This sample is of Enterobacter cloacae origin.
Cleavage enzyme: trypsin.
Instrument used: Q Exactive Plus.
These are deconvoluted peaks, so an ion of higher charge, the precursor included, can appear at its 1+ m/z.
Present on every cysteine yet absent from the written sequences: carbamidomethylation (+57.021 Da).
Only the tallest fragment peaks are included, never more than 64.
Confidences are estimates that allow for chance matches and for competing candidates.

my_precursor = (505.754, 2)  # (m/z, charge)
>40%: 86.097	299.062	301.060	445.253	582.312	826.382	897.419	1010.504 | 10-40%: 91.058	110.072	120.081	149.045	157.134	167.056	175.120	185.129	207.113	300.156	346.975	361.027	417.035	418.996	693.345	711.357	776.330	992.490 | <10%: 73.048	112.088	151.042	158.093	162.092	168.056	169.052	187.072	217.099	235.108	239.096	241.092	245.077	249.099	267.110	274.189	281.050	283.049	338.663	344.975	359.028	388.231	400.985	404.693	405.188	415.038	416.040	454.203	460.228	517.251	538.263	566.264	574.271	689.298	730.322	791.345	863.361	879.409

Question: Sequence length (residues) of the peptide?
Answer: Peptide length = 9 residues.

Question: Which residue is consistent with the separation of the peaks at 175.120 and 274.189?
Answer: The difference is 99.069, which corresponds to valine (V), residue mass 99.068.

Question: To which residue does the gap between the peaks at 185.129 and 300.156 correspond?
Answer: The observed gap, 115.027, agrees with the residue mass of aspartate (D), 115.027.

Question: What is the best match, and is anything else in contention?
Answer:
  LADEHGNVR [0.99]

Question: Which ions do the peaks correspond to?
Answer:
immonium L/I: 86.097
immonium H: 110.072
immonium R-NH3: 112.088
a2: 157.134
y1-NH3: 158.093
y1: 175.120
b2: 185.129
int. AD: 187.072
int. DE: 245.077
int. EH-H2O: 249.099
int. EH: 267.110
y2: 274.189
b3: 300.156
y3: 388.231
y7-H2O(2+): 404.693
y4: 445.253
a5: 538.263
b5: 566.264
y5: 582.312
y6-H2O: 693.345
y6: 711.357
y7: 826.382
y8-H2O: 879.409
y8: 897.419
parent: 1010.504

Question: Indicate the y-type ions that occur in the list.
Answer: y1, y2, y3, y4, y5, y6, y7 and y8.

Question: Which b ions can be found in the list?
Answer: b2, b3 and b5.